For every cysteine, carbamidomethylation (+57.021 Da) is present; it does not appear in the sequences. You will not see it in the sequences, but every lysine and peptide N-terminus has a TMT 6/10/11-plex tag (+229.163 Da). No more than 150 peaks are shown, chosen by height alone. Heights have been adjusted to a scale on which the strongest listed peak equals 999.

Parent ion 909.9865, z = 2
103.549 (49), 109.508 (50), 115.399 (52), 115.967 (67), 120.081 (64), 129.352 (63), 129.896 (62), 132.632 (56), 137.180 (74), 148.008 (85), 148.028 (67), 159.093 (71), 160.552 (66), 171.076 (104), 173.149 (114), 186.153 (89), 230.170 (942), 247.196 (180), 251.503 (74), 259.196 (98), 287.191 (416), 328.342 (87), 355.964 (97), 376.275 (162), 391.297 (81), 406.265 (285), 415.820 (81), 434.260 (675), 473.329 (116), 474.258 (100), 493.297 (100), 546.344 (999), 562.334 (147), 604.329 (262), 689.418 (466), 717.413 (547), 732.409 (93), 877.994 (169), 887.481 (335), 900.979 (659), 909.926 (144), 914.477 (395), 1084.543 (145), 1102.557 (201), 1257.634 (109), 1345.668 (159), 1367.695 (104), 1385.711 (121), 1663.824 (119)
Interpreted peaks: 376.275 -> y1, 546.344 -> y3, 732.409 -> y5, 1102.557 -> y9, 1385.711 -> y12, 287.191 -> b1, 434.260 -> b2, 604.329 -> b4, 717.413 -> b5, 887.481 -> b7, 914.477 -> y7-H2O, 1084.543 -> y9-H2O, 1367.695 -> y12-H2O, 259.196 -> a1, 406.265 -> a2, 689.418 -> a5, 900.979 -> precursor-H2O²⁺, 171.076 -> internal P[+15.9949]G, 120.081 -> Imm-F, 230.170 -> intact tag
Match: GFP[+15.9949]GLP[+15.9949]GP[+15.9949]SGEP[+15.9949]GK, more likely than not
Measured neutral mass: 1817.958 Da

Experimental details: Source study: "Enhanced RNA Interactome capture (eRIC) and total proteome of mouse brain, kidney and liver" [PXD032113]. Species: Mus musculus. Conditions of this sample: strain: C57BL/6J; genotype: wild type. Protease used: trypsin. Spectrometer: Orbitrap Fusion Lumos.